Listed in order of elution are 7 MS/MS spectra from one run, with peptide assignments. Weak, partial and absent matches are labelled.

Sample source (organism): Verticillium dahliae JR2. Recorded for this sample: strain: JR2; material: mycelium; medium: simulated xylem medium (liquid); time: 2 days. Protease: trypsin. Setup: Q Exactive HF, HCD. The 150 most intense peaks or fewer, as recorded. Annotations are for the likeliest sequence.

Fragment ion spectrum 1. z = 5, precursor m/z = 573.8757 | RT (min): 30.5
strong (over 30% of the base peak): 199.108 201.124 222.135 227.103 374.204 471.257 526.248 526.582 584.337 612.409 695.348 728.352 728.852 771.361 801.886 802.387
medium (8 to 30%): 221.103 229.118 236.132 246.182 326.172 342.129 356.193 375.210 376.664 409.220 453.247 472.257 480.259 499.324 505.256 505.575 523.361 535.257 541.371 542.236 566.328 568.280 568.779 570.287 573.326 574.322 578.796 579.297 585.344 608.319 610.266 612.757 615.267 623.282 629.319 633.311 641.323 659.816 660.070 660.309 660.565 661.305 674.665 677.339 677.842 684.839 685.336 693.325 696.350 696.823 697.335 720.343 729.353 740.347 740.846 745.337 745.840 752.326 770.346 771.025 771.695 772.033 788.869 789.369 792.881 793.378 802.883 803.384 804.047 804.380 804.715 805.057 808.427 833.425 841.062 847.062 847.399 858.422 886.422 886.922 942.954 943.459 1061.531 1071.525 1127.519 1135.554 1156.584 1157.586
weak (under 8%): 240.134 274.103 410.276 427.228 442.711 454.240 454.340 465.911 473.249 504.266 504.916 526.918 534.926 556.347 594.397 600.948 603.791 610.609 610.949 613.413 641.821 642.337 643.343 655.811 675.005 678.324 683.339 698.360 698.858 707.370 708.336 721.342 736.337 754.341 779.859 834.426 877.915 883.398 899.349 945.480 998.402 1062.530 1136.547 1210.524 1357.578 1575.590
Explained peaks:
| m/z | ion |
|---|---|
| 409.220 | y3 +FSR |
| 480.259 | y4 +A |
| 608.319 | y5 +Q |
| 695.348 | y6 +S |
| 808.427 | y7 +I |
| 945.480 | y8 +H |
| 473.249 | y8(2+) |
| 1156.584 | y10 +PN |
| 578.796 | y10(2+) |
| 886.422 | y15(2+) |
| 942.954 | y16(2+) +L |
| 674.665 | y17(3+) +H |
| 771.025 | y20(3+) +SSD |
| 804.047 | y21(3+) +V |
| 847.062 | y22(3+) +E |
| 229.118 | b2 +ID |
| 326.172 | b3 +P |
| 641.323 | b6 +EVS |
| 728.352 | b7 +S |
| 677.339 | y6-H2O |
| 678.324 | y6-NH3 |
| 570.287 | y10-NH3(2+) |
| 698.360 | y12-NH3(2+) |
| 877.915 | y15-NH3(2+) |
| 201.124 | a2 |
| 342.129 | internal DPE |
| 579.297 | y10(2+) iso1 |
| 675.005 | y17(3+) iso1 |
| 696.350 | y6 iso1 |
| 698.858 | y12-NH3(2+) iso1 |
| 729.353 | b7 iso1 |
| 771.361 | y20(3+) iso1 |
| 771.695 | y20(3+) iso2 |
| 772.033 | y20(3+) iso3 |
| 804.380 | y21(3+) iso1 |
| 804.715 | y21(3+) iso2 |
| 805.057 | y21(3+) iso3 |
| 847.399 | y22(3+) iso1 |
| 886.922 | y15(2+) iso1 |
| 943.459 | y16(2+) iso1 |
| 1157.586 | y10 iso1 |
What it could be:
  IDPEVSSDHLDEDQKPNHISQAFSR as its M+1 isotope, 98%
Molecular formula: C121H186N36O45
Observed mass: 2864.342 Da (M+1 peak)
Order taken from the database: I1-D2, D11-K15, P16-N17, F23-R25

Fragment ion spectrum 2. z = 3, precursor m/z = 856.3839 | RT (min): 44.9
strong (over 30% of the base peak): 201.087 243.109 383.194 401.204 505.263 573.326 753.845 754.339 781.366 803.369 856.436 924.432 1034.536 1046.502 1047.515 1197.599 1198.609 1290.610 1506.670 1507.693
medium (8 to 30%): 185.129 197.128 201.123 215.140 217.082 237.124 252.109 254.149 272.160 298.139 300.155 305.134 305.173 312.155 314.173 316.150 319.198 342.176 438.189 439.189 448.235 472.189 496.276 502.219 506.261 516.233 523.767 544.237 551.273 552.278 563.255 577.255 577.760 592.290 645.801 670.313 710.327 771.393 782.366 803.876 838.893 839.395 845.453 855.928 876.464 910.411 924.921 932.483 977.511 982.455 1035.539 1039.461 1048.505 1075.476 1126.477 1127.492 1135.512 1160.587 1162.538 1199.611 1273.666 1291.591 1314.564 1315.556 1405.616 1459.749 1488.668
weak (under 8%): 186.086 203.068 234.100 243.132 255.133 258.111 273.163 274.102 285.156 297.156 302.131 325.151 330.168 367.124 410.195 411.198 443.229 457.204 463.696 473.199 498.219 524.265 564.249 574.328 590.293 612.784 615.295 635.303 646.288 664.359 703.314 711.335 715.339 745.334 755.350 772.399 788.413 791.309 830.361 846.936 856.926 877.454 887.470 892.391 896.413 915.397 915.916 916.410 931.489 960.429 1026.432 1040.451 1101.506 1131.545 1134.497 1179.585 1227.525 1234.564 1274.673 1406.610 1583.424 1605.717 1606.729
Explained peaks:
| m/z | ion |
|---|---|
| 448.235 | y3 +C[+57.0215]IR |
| 563.255 | y4 +D |
| 710.327 | y5 +F |
| 781.366 | y6 +A |
| 910.411 | y7 +E |
| 1126.477 | y9 +SE |
| 1227.525 | y10 +T |
| 1314.564 | y11 +S |
| 924.432 | b7 |
| 1039.461 | b8 +D |
| 577.255 | b9(2+) +N |
| 670.313 | b11(2+) +VS |
| 892.391 | y7-H2O |
| 1135.512 | b9-H2O |
| 1234.564 | b10-H2O |
| 577.760 | b9(2+) iso1 |
| 711.335 | y5 iso1 |
| 782.366 | y6 iso1 |
| 1315.556 | y11 iso1 |
What it could be:
  LPHEFHYDNVSTSEEAFDC[+57.0215]IR as its M+1 isotope, 90%
Molecular formula: C112H160N30O38S
Observed mass: 2566.130 Da (M+1 peak)
Order taken from the database: L1-Y7, S13-E14, C19-R21

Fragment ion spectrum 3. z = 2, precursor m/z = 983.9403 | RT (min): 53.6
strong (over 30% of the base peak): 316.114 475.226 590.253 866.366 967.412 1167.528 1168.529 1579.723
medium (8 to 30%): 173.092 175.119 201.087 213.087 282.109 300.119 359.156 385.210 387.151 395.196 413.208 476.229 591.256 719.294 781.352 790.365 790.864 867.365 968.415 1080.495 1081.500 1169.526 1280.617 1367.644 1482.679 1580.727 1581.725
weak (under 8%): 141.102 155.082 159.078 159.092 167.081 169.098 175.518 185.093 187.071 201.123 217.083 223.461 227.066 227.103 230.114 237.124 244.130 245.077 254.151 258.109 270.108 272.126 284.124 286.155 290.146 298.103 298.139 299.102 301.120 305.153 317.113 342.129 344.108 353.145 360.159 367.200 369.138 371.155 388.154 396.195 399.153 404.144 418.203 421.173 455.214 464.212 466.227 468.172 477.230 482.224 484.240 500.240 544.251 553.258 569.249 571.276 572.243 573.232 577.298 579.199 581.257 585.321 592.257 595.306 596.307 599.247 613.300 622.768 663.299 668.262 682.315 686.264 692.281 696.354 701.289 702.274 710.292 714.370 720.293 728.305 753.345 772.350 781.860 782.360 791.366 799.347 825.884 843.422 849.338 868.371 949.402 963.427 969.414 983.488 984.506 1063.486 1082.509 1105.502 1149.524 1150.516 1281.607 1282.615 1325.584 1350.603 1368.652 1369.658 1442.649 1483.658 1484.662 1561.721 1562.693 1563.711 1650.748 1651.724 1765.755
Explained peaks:
| m/z | ion |
|---|---|
| 175.119 | y1 +R |
| 290.146 | y2 +D |
| 418.203 | y3 +Q |
| 475.226 | y4 +G |
| 590.253 | y5 +N[+0.9840] |
| 719.294 | y6 +E |
| 866.366 | y7 +F |
| 967.412 | y8 +T |
| 1080.495 | y9 +L |
| 1167.528 | y10 +S |
| 1280.617 | y11 +L |
| 1367.644 | y12 +S |
| 1482.679 | y13 +D |
| 1579.723 | y14 +P |
| 790.365 | y14(2+) |
| 1650.748 | y15 +A |
| 825.884 | y15(2+) |
| 201.087 | b2 +AE |
| 316.114 | b3 +D |
| 387.151 | b4 +A |
| 686.264 | b7 +PDS |
| 799.347 | b8 +L |
| 572.243 | y5-H2O |
| 573.232 | y5-NH3 |
| 701.289 | y6-H2O |
| 702.274 | y6-NH3 |
| 849.338 | y7-NH3 |
| 949.402 | y8-H2O |
| 1149.524 | y10-H2O |
| 1561.721 | y14-H2O |
| 1562.693 | y14-NH3 |
| 298.103 | b3-H2O |
| 369.138 | b4-H2O |
| 173.092 | a2 |
| 359.156 | a4 |
| 141.102 | internal AP-CO |
| 159.078 | internal DA-CO |
| 169.098 | internal AP |
| 185.093 | internal PD-CO |
| 187.071 | internal DA |
| 201.123 | internal SL |
| 213.087 | internal PD |
| 217.083 | internal ED-CO |
| 227.066 | internal ED-H2O |
| 245.077 | internal ED |
| 282.109 | internal PDS-H2O |
| 284.124 | internal DAP |
| 300.119 | internal PDS |
| 371.155 | internal APDS |
| 399.153 | internal DAPD |
| 301.120 | internal PDS iso1 |
| 360.159 | a4 iso1 |
| 388.154 | b4 iso1 |
| 476.229 | y4 iso1 |
| 477.230 | y4 iso2 |
| 591.256 | y5 iso1 |
| 592.257 | y5 iso2 |
| 720.293 | y6 iso1 |
| 790.864 | y14(2+) iso1 |
| 791.366 | y14(2+) iso2 |
| 867.365 | y7 iso1 |
| 868.371 | y7 iso2 |
| 968.415 | y8 iso1 |
| 969.414 | y8 iso2 |
| 1081.500 | y9 iso1 |
| 1082.509 | y9 iso2 |
| 1168.529 | y10 iso1 |
| 1169.526 | y10 iso2 |
| 1368.652 | y12 iso1 |
| 1369.658 | y12 iso2 |
| 1580.727 | y14 iso1 |
| 1581.725 | y14 iso2 |
What it could be:
  AEDAPDSLSLTFEN[+0.9840]GQDR as its M+1 isotope, 90%
Molecular formula: C81H124N22O35
Observed mass: 1965.866 Da (M+1 peak)
Order taken from the database: A1-E2

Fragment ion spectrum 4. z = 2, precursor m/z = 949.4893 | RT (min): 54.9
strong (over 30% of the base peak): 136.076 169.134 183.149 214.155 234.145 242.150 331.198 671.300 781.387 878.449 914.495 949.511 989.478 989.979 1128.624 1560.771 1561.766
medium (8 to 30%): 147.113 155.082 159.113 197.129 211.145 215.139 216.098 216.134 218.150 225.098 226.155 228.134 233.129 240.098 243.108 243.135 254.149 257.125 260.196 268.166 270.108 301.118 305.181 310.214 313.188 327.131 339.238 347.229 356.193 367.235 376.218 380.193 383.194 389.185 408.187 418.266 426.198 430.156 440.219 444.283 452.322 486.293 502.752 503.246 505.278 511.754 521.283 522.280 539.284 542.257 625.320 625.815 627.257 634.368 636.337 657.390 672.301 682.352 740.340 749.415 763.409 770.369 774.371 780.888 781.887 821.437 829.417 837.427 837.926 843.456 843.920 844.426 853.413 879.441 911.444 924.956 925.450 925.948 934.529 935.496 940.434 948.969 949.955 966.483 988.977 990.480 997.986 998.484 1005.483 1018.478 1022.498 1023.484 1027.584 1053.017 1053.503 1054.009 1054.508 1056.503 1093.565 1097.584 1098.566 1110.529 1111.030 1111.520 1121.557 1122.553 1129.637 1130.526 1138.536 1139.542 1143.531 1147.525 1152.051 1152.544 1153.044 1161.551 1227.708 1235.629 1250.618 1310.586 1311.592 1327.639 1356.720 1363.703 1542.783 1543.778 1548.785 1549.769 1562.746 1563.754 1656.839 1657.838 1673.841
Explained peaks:
| m/z | ion |
|---|---|
| 147.113 | y1 +K |
| 234.145 | y2 +S |
| 331.198 | y3 +P |
| 444.283 | y4 +L |
| 657.390 | y6 +NV |
| 843.456 | y8 +AD |
| 914.495 | y9 +A |
| 1027.584 | y10 +L |
| 1128.624 | y11 +T |
| 1227.708 | y12 +V |
| 1356.720 | y13 +E |
| 1542.783 | y15 +GE |
| 1656.839 | y16 +N |
| 242.150 | b2 +[+57.0215]-AI |
| 356.193 | b3 +N |
| 542.257 | b5 +GE |
| 671.300 | b6 +E |
| 770.369 | b7 +V |
| 216.134 | y2-H2O |
| 313.188 | y3-H2O |
| 853.413 | b8-H2O |
| 966.483 | b9-H2O |
| 1549.769 | b15-H2O |
| 214.155 | a2 |
| 310.214 | internal VLP |
| 430.156 | internal NGEE |
| 672.301 | b6 iso1 |
| 1543.778 | y15 iso1 |
| 1657.838 | y16 iso1 |
What it could be:
  [+57.0215]-AINGEEVTLAADNVLPSK, 75%
  none of these, 25%
Observed mass: 1896.964 Da

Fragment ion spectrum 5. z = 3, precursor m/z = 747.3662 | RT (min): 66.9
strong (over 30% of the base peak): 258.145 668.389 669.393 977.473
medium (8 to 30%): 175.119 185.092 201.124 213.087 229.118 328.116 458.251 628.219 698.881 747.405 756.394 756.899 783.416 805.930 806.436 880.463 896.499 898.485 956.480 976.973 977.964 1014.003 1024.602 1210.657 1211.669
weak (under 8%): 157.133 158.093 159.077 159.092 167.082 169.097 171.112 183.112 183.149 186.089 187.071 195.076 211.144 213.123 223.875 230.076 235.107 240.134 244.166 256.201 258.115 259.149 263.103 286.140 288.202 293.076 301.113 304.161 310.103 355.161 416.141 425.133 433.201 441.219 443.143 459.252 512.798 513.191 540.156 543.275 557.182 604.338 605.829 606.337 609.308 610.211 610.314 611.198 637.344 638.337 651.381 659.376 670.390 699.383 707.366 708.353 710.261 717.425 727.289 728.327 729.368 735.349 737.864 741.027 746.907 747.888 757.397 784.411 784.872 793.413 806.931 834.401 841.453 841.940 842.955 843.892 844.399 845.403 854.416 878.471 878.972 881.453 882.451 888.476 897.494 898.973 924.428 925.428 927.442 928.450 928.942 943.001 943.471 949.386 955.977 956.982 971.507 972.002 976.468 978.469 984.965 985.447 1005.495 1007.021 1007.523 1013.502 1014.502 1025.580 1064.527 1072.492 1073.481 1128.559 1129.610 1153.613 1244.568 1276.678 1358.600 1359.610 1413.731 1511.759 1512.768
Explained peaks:
| m/z | ion |
|---|---|
| 175.119 | y1 +R |
| 458.251 | y3 +PW |
| 668.389 | y5 +PL |
| 783.416 | y6 +D |
| 896.499 | y7 +L |
| 1024.602 | y8 +K |
| 512.798 | y8(2+) |
| 1210.657 | y10 +GE |
| 605.829 | y10(2+) |
| 698.881 | y12(2+) +SV |
| 756.394 | y13(2+) +D |
| 805.930 | y14(2+) +V |
| 841.453 | y15(2+) +A |
| 955.977 | y17(2+) +DN |
| 1013.502 | y18(2+) +D |
| 708.353 | y19(3+) +P |
| 213.087 | b2 +DP |
| 328.116 | b3 +D |
| 443.143 | b4 +D |
| 557.182 | b5 +N |
| 628.219 | b6 +A |
| 727.289 | b7 +V |
| 728.327 | b14(2+) |
| 158.093 | y1-NH3 |
| 441.219 | y3-NH3 |
| 195.076 | b2-H2O |
| 310.103 | b3-H2O |
| 425.133 | b4-H2O |
| 540.156 | b5-NH3 |
| 610.211 | b6-H2O |
| 611.198 | b6-NH3 |
| 710.261 | b7-NH3 |
| 185.092 | a2 |
| 741.027 | p-NH3(3+) |
| 159.077 | internal GE-CO |
| 171.112 | internal AV |
| 183.149 | internal PL-CO |
| 186.089 | internal NA |
| 187.071 | internal GE |
| 201.124 | internal LD-CO |
| 211.144 | internal PL |
| 229.118 | internal LD |
| 230.076 | internal DN |
| 240.134 | internal EK-H2O |
| 258.145 | internal EK |
| 286.140 | internal AVD |
| 301.113 | internal DNA |
| 416.141 | internal DDNA |
| 513.191 | internal PDDNA |
| 159.092 | imm W |
| 259.149 | internal EK iso1 |
| 459.252 | y3 iso1 |
| 669.393 | y5 iso1 |
| 699.383 | y12(2+) iso1 |
| 756.899 | y13(2+) iso1 |
| 757.397 | y13(2+) iso2 |
| 806.436 | y14(2+) iso1 |
| 806.931 | y14(2+) iso2 |
| 956.480 | y17(2+) iso1 |
| 956.982 | y17(2+) iso2 |
| 1014.003 | y18(2+) iso1 |
| 1014.502 | y18(2+) iso2 |
| 1211.669 | y10 iso1 |
What it could be:
  DPDDNAVDSVGEKLDPLPWR as its M+2 isotope, 99%
Molecular formula: C97H148N26O35
Observed mass: 2239.077 Da (M+2 peak)
Order taken from the database: S9-V10, G11-E12, P16-L17, P18-W19

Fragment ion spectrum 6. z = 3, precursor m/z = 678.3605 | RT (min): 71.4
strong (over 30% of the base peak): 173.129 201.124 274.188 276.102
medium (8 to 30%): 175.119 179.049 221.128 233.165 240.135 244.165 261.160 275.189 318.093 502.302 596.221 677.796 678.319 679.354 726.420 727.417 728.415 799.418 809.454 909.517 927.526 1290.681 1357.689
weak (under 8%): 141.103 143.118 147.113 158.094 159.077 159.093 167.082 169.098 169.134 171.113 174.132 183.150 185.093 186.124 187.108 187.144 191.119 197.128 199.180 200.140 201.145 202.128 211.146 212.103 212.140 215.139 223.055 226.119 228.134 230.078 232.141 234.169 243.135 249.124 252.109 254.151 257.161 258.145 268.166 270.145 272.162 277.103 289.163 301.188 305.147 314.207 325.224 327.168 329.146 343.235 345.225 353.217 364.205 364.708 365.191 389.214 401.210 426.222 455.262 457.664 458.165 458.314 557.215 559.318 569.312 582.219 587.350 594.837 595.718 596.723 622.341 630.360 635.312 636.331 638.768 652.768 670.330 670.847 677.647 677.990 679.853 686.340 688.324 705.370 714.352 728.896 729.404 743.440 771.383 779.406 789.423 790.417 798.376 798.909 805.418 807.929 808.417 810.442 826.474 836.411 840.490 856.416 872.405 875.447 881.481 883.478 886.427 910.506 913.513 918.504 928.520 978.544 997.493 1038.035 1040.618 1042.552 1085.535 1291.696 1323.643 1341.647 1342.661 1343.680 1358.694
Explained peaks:
| m/z | ion |
|---|---|
| 175.119 | y1 +R |
| 274.188 | y2 +V |
| 171.113 | b2 +AV |
| 258.145 | b3 +S |
| 686.340 | b7 |
| 872.405 | b9 +DA |
| 1343.680 | b14 |
| 836.411 | b17(2+) +RDG |
| 158.094 | y1-NH3 |
| 257.161 | y2-NH3 |
| 401.210 | y4-NH3 |
| 805.418 | y16-H2O(2+) |
| 240.135 | b3-H2O |
| 798.909 | b16-H2O(2+) |
| 143.118 | a2 |
| 314.207 | internal VLT |
| 275.189 | y2 iso1 |
| 799.418 | b16-H2O(2+) iso1 |
What it could be:
  AVSFPSPDAVLTASRDGSVR as its M+1 isotope, 30%
  none of these, 70%
Observed mass: 2032.060 Da (M+1 peak)

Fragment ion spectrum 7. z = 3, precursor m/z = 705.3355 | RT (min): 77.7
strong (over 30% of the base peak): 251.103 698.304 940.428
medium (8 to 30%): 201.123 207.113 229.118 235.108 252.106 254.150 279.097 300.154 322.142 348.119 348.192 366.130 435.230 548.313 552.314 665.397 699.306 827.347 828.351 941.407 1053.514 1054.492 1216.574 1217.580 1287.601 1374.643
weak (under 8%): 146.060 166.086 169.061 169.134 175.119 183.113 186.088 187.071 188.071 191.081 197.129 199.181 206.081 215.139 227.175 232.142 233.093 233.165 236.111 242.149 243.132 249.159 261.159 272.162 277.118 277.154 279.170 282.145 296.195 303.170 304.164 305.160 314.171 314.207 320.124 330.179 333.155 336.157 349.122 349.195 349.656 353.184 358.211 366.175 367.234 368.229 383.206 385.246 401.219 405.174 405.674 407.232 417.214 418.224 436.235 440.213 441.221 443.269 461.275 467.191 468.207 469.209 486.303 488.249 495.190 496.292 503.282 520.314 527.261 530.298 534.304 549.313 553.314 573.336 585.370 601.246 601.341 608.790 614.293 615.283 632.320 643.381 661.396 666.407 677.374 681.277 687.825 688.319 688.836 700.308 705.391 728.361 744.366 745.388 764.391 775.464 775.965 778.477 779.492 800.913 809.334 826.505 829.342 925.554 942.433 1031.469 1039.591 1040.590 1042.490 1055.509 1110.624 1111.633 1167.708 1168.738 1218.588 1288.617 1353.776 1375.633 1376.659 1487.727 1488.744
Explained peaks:
| m/z | ion |
|---|---|
| 175.119 | y1 +R |
| 304.164 | y2 +E |
| 441.221 | y3 +H |
| 601.246 | y4 +C[+57.0215] |
| 698.304 | y5 +P |
| 349.656 | y5(2+) |
| 827.347 | y6 +E |
| 940.428 | y7 +L |
| 1053.514 | y8 +L |
| 527.261 | y8(2+) |
| 1216.574 | y9 +Y |
| 608.790 | y9(2+) |
| 1287.601 | y10 +A |
| 1374.643 | y11 +S |
| 687.825 | y11(2+) |
| 1487.727 | y12 +L |
| 744.366 | y12(2+) |
| 800.913 | y13(2+) +L |
| 279.097 | b2 +DY |
| 366.130 | b3 +S |
| 681.277 | y5-NH3 |
| 809.334 | y6-H2O |
| 405.174 | y6-H2O(2+) |
| 348.119 | b3-H2O |
| 495.190 | b4-H2O |
| 1042.490 | b9-H2O |
| 251.103 | a2 |
| 183.113 | internal LS-H2O |
| 199.181 | internal LL-CO |
| 201.123 | internal LS |
| 207.113 | internal SF-CO |
| 215.139 | internal LE-CO |
| 227.175 | internal LL |
| 233.165 | internal FL-CO |
| 235.108 | internal SF |
| 243.132 | internal LE |
| 249.159 | internal YL-CO |
| 254.150 | internal LSA-H2O |
| 261.159 | internal FL |
| 272.162 | internal LSA |
| 277.154 | internal YL |
| 296.195 | internal LLS-H2O |
| 314.207 | internal LLS |
| 322.142 | internal SAY |
| 330.179 | internal SFL-H2O |
| 348.192 | internal SFL |
| 385.246 | internal LLSA |
| 461.275 | internal SFLL |
| 236.111 | internal SF iso1 |
| 252.106 | a2 iso1 |
| 349.122 | b3-H2O iso1 |
| 349.195 | internal SFL iso1 |
| 405.674 | y6-H2O(2+) iso1 |
| 699.306 | y5 iso1 |
| 700.308 | y5 iso2 |
| 828.351 | y6 iso1 |
| 1217.580 | y9 iso1 |
| 1218.588 | y9 iso2 |
What it could be:
  DYSFLLSAYLLEPC[+57.0215]HER as its M+1 isotope, 99%
Molecular formula: C96H141N23O29S
Observed mass: 2112.985 Da (M+1 peak)
Order taken from the database: D1-Y2